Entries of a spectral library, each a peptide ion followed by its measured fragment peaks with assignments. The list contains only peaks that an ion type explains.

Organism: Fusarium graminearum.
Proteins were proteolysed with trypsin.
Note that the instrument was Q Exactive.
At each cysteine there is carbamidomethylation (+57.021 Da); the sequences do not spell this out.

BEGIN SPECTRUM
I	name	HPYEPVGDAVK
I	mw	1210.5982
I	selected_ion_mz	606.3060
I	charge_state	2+
idx|质荷比|相对强度|归属
1|84.045|47|imm. E-H2O
2|84.081|203|imm. K-NH3
3|102.056|46|imm. E
4|110.072|1000|imm. H
5|129.103|278|y1-H2O
6|130.087|320|y1-NH3
7|136.076|81|imm. Y
8|147.113|457|y1
9|233.129|250|int(PY-CO)
10|235.120|686|b2
11|244.094|52|int(GDA)
12|246.182|114|y2
13|261.124|168|int(PY)
14|317.218|182|y3
15|369.178|110|int(PVGD)
16|380.172|345|b3-H2O
17|390.166|184|int(PYE)
18|440.216|68|int(PVGDA)
19|489.270|115|y5
20|509.214|80|b4-H2O
21|527.226|83|b4
22|537.777|164|y10++
23|539.283|96|int(PVGDAV)
24|597.303|626|p-H2O++
25|685.391|505|y7
26|705.339|44|b6-H2O
27|796.421|93|y8-H2O
28|814.433|170|y8
29|877.387|284|b8-H2O
30|895.398|124|b8
31|966.432|145|b9
32|977.494|232|y9
33|1065.495|58|b10
34|1074.550|226|y10
END SPECTRUM
Probability correct: 99%